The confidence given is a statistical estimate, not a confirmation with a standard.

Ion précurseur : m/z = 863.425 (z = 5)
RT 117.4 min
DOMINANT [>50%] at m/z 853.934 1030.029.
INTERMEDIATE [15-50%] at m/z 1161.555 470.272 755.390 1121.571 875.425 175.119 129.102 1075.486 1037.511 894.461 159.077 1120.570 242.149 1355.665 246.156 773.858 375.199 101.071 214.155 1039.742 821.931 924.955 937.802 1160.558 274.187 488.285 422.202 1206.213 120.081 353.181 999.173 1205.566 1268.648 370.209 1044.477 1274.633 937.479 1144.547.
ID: TGSSLLKEEEEDGQEGSIHNLPLVTSQRPFYDGPMPTPR via the M+1 peak
ID confidence: uncertain
Ion assignments: 101.071 = imm Q, 120.081 = imm F, 159.077 = b2, 175.119 = y1, 470.272 = y4, 755.390 = y7, 875.425 = y15++, 924.955 = y16++, 1030.029 = y18++, 1205.566 = b33+++, 1268.648 = y22++

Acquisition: Taxonomy: Homo sapiens. The digest was prepared with trypsin. The fragments were produced by HCD.